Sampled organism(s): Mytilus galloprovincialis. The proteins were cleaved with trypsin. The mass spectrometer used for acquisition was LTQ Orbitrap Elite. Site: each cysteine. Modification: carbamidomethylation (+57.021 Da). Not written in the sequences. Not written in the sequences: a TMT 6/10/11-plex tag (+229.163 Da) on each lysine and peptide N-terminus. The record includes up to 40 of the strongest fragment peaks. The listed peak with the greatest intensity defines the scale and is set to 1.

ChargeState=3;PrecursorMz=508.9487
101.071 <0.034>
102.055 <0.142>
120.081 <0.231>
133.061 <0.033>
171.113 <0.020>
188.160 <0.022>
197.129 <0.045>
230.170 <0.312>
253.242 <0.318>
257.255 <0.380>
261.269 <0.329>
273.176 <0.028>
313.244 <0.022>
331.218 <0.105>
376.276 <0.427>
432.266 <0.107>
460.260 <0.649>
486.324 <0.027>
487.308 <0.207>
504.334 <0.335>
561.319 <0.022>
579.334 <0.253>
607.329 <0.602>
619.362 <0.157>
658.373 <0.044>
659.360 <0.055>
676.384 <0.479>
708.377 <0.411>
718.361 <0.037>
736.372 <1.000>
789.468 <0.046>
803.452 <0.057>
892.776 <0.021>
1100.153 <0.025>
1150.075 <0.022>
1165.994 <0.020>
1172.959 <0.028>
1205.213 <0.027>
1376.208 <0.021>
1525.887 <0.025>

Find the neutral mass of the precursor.
By the relation M = (m/z − 1.00728) × 3, M is 1523.824 Da.

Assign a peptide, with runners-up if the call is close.
1. TEFEIGDQK (0.99)

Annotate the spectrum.
- b4, 736.372
- b2, 460.260
- b3, 607.329
- y4, 676.384
- y1, 376.276
- a4, 708.377
- y2, 504.334
- whole tag, 230.170
- a3, 579.334
- Imm-F, 120.081
- y2-NH3, 487.308
- y3, 619.362
- Imm-E, 102.055
- a2, 432.266
- b1, 331.218
- y4-NH3, 659.360
- y5, 789.468
- y4-H2O, 658.373
- b4-H2O, 718.361
- Imm-Q, 101.071
- y2-H2O, 486.324
- IG internal, 171.113